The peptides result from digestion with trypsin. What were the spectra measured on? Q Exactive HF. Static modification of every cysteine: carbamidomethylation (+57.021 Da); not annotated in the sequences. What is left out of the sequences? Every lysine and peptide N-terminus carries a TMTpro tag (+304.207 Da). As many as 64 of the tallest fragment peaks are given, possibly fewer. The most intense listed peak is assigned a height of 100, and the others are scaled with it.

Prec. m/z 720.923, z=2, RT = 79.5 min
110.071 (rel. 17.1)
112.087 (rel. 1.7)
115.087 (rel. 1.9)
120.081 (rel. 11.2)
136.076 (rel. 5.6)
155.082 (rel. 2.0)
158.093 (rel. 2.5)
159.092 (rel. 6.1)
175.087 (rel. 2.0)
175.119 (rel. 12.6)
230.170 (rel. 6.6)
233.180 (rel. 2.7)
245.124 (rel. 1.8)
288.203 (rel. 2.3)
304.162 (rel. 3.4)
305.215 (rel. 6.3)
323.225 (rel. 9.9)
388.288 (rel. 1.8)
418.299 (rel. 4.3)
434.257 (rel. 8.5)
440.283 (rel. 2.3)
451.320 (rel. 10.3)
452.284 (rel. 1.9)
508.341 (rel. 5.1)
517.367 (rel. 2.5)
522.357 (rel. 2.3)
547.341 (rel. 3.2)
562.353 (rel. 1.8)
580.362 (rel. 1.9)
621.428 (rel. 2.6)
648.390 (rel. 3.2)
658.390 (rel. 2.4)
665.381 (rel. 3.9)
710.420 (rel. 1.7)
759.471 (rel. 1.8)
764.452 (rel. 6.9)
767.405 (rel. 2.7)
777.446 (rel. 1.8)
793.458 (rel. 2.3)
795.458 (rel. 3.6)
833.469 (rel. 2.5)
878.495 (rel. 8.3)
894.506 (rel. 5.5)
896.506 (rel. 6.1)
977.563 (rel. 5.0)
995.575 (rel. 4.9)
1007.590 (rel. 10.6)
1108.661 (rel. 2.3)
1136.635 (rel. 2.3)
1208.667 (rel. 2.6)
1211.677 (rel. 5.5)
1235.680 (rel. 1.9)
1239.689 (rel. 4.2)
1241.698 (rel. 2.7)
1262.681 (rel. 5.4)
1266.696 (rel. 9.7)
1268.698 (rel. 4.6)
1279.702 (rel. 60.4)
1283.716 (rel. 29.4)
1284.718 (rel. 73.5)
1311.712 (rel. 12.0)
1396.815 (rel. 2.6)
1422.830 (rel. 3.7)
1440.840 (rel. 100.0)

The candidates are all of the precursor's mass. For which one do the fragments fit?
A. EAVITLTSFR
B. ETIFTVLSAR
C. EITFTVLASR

C, i.e. EITFTVLASR. The b and y ion matches total 3 for A, 9 for B and 11 for C.

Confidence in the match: firm, 99%
Annotated peaks: imm. R-NH3 = 112.087 | imm. F = 120.081 | y1-NH3 = 158.093 | y1 = 175.119 | y2-NH3 = 245.124 | tag ion = 305.215 | b1 = 434.257 | b2 = 547.341 | b3 = 648.390 | b4-H2O = 777.446 | y7 = 793.458 | b4 = 795.458 | b5-H2O = 878.495 | y8 = 894.506 | b5 = 896.506 | b6-H2O = 977.563 | b6 = 995.575 | y9 = 1007.590 | b7 = 1108.661 | precursor = 1440.840